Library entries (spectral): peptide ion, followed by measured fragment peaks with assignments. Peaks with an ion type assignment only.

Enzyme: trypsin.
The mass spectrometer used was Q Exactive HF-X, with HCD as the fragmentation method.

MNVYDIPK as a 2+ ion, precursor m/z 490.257
[104.055]=100 imm. M
[129.104]=35 y1-H2O
[130.088]=19 y1-NH3
[136.078]=16 imm. Y
[147.115]=44 y1
[226.157]=12 y2-H2O
[229.067]=15 b2-NH3
[244.169]=88 y2
[246.094]=45 b2
[357.257]=11 y3
[378.170]=12 internal VYD
[472.282]=13 y4
[492.214]=15 internal NVYD
[635.344]=43 y5
[734.421]=19 y6
[848.462]=17 y7
Assignment confidence: 99%

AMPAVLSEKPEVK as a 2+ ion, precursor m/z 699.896
[104.055]=6 imm. M
[129.104]=15 y1-H2O
[130.088]=6 y1-NH3
[141.104]=6 internal PA-CO
[147.115]=15 y1
[169.099]=26 internal PA
[175.093]=18 a2
[201.126]=6 internal LS
[203.088]=7 b2
[246.184]=13 y2
[268.169]=24 internal PAV
[371.179]=7 b4
[381.256]=7 internal PAVL
[470.253]=7 b5
[472.283]=15 y4
[514.809]=8 y9^2
[598.856]=100 y11^2
[600.385]=7 y5
[729.430]=7 y6
[816.459]=26 y7
[929.543]=26 y8
[1028.611]=11 y9
[1099.647]=6 y10
[1196.704]=16 y11
Assignment confidence: 99%